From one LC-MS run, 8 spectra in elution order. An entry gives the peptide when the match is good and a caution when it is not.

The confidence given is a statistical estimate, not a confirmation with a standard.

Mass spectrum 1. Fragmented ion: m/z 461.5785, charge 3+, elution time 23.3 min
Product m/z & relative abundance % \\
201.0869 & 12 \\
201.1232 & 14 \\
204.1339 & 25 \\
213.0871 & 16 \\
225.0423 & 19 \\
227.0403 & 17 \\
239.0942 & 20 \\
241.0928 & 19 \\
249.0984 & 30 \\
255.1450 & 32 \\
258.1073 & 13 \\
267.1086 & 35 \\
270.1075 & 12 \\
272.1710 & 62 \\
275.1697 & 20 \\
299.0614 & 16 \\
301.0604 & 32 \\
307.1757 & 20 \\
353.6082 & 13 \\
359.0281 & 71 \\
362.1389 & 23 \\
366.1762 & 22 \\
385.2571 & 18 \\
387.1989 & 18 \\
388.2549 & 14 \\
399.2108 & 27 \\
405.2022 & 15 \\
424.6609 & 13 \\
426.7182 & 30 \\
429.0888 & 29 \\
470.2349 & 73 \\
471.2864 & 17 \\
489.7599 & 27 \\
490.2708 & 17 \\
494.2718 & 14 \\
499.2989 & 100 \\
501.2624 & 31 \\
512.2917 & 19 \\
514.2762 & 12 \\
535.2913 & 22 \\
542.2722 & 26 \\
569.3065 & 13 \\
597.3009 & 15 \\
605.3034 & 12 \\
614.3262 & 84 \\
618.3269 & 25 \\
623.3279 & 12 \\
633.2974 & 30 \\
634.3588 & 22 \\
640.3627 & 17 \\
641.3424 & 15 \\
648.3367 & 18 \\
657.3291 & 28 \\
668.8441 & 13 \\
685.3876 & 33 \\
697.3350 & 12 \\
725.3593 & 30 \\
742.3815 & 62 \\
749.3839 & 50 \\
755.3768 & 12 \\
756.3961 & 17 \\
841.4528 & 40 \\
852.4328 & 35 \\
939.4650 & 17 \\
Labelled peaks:
  499.2989 y4
  614.3262 y5
  272.1710 y2
  742.3815 y6
  841.4528 y7
  255.1450 y2-17
  725.3593 y6-17
  489.7599 y8^2+
  542.2722 b4
  618.3269 y10^2+
  366.1762 int(EHV)
  387.1989 b3-18
  385.2571 y3
  641.3424 b5
  597.3009 y5-17
  494.2718 int(KEHV)
  514.2762 a4
  623.3279 b5-18
ID: FKEHVQN(deam)NLPR [fairly high, 95%]

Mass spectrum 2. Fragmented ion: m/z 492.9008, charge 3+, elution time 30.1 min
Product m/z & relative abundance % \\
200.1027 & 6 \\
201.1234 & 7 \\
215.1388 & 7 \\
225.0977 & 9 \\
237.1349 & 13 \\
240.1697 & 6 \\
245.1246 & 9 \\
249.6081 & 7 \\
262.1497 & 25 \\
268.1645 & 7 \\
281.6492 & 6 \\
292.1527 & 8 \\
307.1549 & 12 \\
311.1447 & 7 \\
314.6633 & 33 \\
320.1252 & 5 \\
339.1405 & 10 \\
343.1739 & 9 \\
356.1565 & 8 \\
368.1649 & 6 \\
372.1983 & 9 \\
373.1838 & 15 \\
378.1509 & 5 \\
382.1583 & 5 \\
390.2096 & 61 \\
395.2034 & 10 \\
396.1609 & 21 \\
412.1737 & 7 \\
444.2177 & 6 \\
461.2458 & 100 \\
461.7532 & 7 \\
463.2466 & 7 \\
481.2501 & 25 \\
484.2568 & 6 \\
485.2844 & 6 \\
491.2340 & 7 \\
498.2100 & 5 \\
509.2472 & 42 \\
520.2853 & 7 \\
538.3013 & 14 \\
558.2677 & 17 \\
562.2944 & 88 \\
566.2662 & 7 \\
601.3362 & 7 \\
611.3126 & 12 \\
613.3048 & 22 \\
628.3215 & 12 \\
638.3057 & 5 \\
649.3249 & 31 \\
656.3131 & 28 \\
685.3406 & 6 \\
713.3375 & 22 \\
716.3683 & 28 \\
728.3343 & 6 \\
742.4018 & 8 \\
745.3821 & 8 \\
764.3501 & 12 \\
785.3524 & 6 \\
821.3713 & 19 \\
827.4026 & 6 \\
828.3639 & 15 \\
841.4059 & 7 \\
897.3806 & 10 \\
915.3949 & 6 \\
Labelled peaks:
  461.2458 y4
  562.2944 y5
  390.2096 y3
  509.2472 b6
  649.3249 y6
  656.3131 b7
  262.1497 y2
  481.2501 a6
  713.3375 b8
  396.1609 b5
  821.3713 y8
  373.1838 y3-17
  828.3639 b9
  628.3215 a7
  764.3501 y7
  339.1405 b4
  395.2034 int(SHGL)
  897.3806 b10-18
  245.1246 y2-17
  372.1983 y3-18
  225.0977 int(SH)
  311.1447 a4
  491.2340 b6-18
  444.2177 y4-17
  915.3949 b10
  200.1027 int(AQ)
  368.1649 a5
  685.3406 a8
  281.6492 y5^2+
  638.3057 y12^2+
  378.1509 b5-18
  320.1252 int(FGN(deam))
ID: GGSHGLFGN(deam)STAQSR [high, 99%]
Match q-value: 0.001

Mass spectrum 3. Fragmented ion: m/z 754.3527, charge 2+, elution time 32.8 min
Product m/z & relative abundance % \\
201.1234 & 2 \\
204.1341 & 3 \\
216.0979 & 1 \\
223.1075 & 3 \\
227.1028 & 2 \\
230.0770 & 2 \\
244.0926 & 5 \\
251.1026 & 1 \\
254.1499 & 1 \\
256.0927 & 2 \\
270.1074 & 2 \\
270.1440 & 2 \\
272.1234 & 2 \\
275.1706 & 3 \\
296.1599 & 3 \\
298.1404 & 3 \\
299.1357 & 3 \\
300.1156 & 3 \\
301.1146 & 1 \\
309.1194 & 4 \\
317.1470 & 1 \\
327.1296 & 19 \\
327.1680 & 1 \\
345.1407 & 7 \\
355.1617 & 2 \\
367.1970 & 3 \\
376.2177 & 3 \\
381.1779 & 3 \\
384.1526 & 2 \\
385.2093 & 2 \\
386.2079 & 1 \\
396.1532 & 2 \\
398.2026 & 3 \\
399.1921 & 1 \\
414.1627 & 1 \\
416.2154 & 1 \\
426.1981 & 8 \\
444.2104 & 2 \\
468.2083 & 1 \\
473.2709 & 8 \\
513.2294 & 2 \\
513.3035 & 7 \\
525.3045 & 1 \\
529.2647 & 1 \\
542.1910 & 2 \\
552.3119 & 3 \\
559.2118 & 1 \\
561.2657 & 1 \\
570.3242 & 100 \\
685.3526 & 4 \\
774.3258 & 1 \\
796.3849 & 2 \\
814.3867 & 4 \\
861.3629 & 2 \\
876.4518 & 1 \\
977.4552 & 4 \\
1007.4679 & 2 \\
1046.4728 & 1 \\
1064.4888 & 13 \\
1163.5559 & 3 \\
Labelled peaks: none made
ID: not identified

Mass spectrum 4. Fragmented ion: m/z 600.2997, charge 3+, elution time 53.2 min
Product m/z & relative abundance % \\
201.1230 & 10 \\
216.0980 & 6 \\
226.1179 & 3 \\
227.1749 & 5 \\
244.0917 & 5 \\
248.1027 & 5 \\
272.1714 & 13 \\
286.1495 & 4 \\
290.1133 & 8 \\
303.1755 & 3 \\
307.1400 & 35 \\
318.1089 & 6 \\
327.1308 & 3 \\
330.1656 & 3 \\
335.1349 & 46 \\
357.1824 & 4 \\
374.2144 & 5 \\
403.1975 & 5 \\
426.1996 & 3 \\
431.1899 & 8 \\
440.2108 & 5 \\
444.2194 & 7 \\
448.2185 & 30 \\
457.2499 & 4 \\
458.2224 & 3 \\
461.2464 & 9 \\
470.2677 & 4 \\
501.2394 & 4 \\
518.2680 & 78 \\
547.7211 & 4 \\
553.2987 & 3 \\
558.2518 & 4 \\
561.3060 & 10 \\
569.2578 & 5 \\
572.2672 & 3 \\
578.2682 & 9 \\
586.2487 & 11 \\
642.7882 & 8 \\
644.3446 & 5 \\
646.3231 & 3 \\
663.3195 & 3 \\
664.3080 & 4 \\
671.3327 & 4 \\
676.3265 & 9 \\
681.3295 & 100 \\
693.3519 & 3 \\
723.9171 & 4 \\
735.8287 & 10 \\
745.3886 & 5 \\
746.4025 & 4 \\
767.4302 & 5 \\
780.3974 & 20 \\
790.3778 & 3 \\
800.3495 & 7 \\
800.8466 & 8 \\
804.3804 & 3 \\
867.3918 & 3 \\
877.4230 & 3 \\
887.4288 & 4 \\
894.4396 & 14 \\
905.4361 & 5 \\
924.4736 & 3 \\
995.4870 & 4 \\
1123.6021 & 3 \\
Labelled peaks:
  681.3295 y6
  518.2680 y5
  335.1349 b2
  307.1400 a2
  448.2185 b3
  780.3974 y7
  894.4396 y8
  561.3060 b4
  461.2464 y4
  676.3265 b5
  431.1899 b3-17
  444.2194 y4-17
  216.0980 int(TN)
  318.1089 b2-17
  374.2144 y3
  227.1749 int(IL)
  244.0917 int(DQ)
  905.4361 b7
  664.3080 y6-17
  887.4288 b7-18
  286.1495 y2-17
  357.1824 y3-17
  995.4870 y9
  501.2394 y5-17
  804.3804 b6
  877.4230 y8-17
  458.2224 int(LDQT)
  303.1755 y2
  663.3195 y6-18
ID: (cam)-NYILDQTNVYGSAQR [medium, 70%]

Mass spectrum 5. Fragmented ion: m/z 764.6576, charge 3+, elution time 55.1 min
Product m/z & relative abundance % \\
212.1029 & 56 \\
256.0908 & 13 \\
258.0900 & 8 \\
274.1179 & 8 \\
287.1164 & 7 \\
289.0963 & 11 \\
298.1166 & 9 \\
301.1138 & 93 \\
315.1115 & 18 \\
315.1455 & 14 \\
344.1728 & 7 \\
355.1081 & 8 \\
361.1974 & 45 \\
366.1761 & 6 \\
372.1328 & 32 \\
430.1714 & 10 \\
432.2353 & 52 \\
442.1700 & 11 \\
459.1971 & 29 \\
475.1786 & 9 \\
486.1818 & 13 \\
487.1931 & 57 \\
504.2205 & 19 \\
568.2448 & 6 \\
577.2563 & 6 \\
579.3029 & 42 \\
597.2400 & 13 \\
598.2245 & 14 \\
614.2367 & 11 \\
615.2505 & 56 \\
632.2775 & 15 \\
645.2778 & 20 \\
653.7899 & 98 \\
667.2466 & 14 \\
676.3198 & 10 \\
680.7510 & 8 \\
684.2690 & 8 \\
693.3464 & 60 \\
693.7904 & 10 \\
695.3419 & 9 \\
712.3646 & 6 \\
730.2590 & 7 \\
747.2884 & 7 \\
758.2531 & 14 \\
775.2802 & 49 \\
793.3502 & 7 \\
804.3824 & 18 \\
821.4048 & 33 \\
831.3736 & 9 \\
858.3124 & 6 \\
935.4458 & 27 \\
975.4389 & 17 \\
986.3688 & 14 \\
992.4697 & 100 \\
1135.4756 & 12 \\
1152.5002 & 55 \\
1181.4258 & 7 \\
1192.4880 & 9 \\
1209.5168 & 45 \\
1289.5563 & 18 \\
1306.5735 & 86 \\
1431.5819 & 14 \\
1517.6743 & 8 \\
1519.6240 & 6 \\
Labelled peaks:
  992.4697 y8
  653.7899 y11^2+
  301.1138 b3
  1306.5735 y11
  693.3464 y5
  487.1931 b4
  212.1029 int(PN)
  615.2505 b5
  1152.5002 y9
  432.2353 y3
  775.2802 b6
  1209.5168 y10
  361.1974 y2
  579.3029 y4
  821.4048 y6
  372.1328 int(C(cam)PN)
  459.1971 a4
  935.4458 y7
  645.2778 y11-17^2+
  504.2205 int(NQNF)
  1289.5563 y11-17
  315.1115 int(PGC(cam))
  804.3824 y6-17
  975.4389 y8-17
  315.1455 int(WQ)
  986.3688 b8
  598.2245 b5-17
  758.2531 b6-17
  597.2400 b5-18
  1135.4756 y9-17
  289.0963 int(QC(cam))
  614.2367 int(PGC(cam)GNQ)
  676.3198 y5-17
  430.1714 int(DWQ)
  475.1786 int(WQC(cam))
  1192.4880 y10-17
  1517.6743 y13
  258.0900 int(C(cam)P)
  344.1728 y2-17
  747.2884 a6
  568.2448 y9-17^2+
  366.1761 int(PNPG)
ID: (cam)-AGDWQC(cam)PNPGC(cam)GNQNFAWR [medium, 65%]; alternatively AGD(cam)WQC(cam)PNPGC(cam)GNQNFAWR [very low, 5%]
The fragments leave the site open.

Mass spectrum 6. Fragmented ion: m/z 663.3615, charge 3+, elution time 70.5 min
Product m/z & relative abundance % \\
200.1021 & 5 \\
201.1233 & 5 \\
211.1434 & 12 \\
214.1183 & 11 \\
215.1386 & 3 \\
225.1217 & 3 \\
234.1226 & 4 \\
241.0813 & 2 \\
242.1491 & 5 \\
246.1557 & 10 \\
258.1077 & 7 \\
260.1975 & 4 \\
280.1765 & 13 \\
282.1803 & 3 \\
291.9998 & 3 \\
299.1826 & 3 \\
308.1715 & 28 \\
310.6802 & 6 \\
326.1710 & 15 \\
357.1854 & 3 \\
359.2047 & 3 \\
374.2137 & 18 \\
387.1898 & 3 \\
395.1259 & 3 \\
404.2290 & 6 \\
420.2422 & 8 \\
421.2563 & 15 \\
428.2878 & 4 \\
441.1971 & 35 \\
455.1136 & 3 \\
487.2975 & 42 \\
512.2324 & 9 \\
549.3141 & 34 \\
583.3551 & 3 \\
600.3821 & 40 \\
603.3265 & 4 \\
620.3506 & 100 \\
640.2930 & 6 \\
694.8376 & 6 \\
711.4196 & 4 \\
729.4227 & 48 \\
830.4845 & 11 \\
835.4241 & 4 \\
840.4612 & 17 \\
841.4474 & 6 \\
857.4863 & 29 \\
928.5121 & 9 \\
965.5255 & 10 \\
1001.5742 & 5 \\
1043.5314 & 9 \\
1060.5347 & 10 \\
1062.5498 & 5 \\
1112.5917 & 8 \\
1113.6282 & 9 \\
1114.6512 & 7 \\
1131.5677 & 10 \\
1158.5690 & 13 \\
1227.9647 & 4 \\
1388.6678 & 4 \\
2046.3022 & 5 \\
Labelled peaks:
  620.3506 b5
  729.4227 y6
  487.2975 y4
  600.3821 y5
  441.1971 int(PLDD)
  549.3141 b4
  857.4863 y7
  308.1715 b2
  374.2137 y3
  840.4612 y7-17
  326.1710 int(PLD)
  421.2563 b3
  280.1765 a2
  1158.5690 y10
  211.1434 int(PL)
  830.4845 b7
  246.1557 y2
  1060.5347 b9
  1131.5677 b10
  512.2324 int(PLDDA)
  928.5121 y8
  1043.5314 y9
  420.2422 y7-18^2+
  258.1077 int(QE)
  310.6802 b5^2+
  640.2930 int(PLDDAQ)
  694.8376 b12^2+
  242.1491 int(LQ)
  200.1021 int(QA)
  711.4196 y6-18
  1388.6678 b12
  603.3265 b5-17
  282.1803 int(APL)
  583.3551 y5-17
  357.1854 y3-17
  359.2047 b6^2+
ID: (cam)-HLLQAPLDDAQEILQAR [low, 45%]; alternatively H(cam)LLQAPLDDAQEILQAR [very low, 25%]
The fragments leave the site open.

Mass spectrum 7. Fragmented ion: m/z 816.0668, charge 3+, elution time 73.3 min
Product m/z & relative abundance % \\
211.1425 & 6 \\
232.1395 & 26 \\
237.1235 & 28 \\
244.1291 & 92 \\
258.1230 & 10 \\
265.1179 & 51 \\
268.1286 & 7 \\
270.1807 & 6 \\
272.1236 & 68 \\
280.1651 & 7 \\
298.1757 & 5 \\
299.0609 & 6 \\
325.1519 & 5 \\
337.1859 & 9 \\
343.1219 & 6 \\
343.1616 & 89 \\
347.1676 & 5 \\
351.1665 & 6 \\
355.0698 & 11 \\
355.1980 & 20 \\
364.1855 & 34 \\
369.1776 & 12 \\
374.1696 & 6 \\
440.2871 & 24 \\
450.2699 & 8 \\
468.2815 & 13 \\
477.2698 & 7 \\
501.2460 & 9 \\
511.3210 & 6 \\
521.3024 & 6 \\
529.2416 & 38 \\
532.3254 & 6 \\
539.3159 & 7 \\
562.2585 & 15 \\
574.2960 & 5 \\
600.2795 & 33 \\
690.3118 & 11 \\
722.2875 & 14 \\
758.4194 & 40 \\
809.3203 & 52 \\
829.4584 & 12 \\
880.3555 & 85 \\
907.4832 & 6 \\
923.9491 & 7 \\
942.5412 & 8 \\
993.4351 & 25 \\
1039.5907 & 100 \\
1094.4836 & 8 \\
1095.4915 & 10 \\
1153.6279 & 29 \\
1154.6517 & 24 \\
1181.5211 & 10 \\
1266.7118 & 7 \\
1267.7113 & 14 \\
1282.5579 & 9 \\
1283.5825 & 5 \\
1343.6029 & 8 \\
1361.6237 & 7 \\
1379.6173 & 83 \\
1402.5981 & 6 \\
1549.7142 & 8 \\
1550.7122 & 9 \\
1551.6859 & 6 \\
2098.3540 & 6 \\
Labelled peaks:
  244.1291 a2
  343.1616 b3
  880.3555 y8
  1379.6173 y13
  272.1236 b2
  809.3203 y7
  529.2416 b4
  600.2795 b5
  232.1395 y2
  993.4351 y9
  355.1980 int(PSIG)
  562.2585 y5
  722.2875 y6
  468.2815 int(PSIGL)
  690.3118 y13^2+
  1181.5211 y11
  258.1230 int(AW)
  1095.4915 y10 isotope
  1550.7122 y15 isotope
  1282.5579 y12
  501.2460 a4
  1549.7142 y15
  1094.4836 y10
  923.9491 y18^2+
  1361.6237 y13-18
  280.1651 int(PSI-18)
  211.1425 int(LP)
  298.1757 int(PSI)
  325.1519 b3-18
  347.1676 y3
ID: (cam)-DVAWAPSIGLPTSTIASC(cam)SQDGR [medium, 70%]

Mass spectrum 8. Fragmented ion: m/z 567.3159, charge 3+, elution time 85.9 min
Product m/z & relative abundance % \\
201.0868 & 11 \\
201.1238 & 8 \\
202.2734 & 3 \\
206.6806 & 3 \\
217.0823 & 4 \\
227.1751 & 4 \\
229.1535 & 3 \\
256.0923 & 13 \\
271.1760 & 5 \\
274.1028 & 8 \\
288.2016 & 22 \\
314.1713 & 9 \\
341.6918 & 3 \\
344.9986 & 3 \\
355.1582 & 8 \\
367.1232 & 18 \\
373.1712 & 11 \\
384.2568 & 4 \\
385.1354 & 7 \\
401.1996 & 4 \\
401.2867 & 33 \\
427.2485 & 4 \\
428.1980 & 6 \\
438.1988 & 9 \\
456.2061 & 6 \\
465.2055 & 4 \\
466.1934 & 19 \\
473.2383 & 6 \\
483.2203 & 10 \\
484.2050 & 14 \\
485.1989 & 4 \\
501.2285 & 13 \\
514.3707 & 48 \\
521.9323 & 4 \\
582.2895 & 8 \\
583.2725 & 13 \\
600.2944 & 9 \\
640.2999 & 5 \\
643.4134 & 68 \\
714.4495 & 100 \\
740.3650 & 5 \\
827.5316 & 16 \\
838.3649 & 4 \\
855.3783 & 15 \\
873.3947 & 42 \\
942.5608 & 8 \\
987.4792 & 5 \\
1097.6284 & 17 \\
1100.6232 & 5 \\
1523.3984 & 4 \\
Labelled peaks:
  714.4495 y6
  643.4134 y5
  514.3707 y4
  873.3947 b9
  401.2867 y3
  288.2016 y2
  827.5316 y7
  855.3783 b9-18
  484.2050 b5-17
  256.0923 int(N(deam)GT-18)
  583.2725 b6-17
  501.2285 b5
  201.0868 int(AE)
  373.1712 int(N(deam)GTV)
  483.2203 b5-18
  314.1713 int(IAE)
  600.2944 b6
  942.5608 y8
  274.1028 int(N(deam)GT)
  582.2895 b6-18
  201.1238 int(TV)
  385.1354 b4-17
  473.2383 a5
  640.2999 b7-17
  271.1760 y2-17
  740.3650 b8-18
  1100.6232 y10
  384.2568 y3-17
  217.0823 int(TD)
  227.1751 int(LL)
  401.1996 int(TDIA)
ID: QN(deam)GTVVGTDIAELLLR [high, 99%]

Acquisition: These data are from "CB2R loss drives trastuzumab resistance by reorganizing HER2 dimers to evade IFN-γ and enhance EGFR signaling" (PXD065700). The sample is from Homo sapiens. Cell lysis in GST buffer, co-immunoprecipitation (G-Sepharose or anti-HA beads), SDS-PAGE, in-gel trypsin digestion; nano Easy-nLC 1000 C18, 102-min gradient, Q Exactive DDA top 15; Mascot/Proteome Discoverer search. Conditions of this sample: strain: HEK293T; material: cells; genotype: wild type. Protease: trypsin. Instrument = Q Exactive; fragmentation = HCD.